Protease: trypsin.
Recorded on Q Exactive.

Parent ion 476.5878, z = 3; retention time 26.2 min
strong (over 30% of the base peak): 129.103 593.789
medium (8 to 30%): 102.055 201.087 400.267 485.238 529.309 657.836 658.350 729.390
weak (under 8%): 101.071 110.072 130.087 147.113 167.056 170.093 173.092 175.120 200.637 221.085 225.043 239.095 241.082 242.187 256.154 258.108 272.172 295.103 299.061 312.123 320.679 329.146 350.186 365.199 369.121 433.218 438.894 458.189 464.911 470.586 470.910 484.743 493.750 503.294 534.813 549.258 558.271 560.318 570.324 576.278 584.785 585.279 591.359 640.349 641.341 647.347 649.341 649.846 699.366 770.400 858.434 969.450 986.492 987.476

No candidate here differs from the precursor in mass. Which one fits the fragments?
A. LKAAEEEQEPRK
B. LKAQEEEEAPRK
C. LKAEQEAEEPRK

C

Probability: 99%
Matched peaks:
147.113 → y1
400.267 → y3
200.637 → y3^2
529.309 → y4
658.350 → y5
729.390 → y6
365.199 → y6^2
858.434 → y7
986.492 → y8
493.750 → y8^2
558.271 → y9^2
593.789 → y10^2
657.836 → y11^2
438.894 → y11^3
242.187 → b2
570.324 → b5
699.366 → b6
350.186 → b6^2
770.400 → b7
129.103 → y1-H2O
130.087 → y1-NH3
256.154 → y4-H2O^2
484.743 → y8-H2O^2
485.238 → y8-NH3^2
584.785 → y10-H2O^2
585.279 → y10-NH3^2
470.586 → prec-H2O^3
470.910 → prec-NH3^3
173.092 → int. AE-CO
201.087 → int. AE
258.108 → int. EQ
329.146 → int. AEQ
458.189 → int. AEQE
101.071 → Q immonium
102.055 → E immonium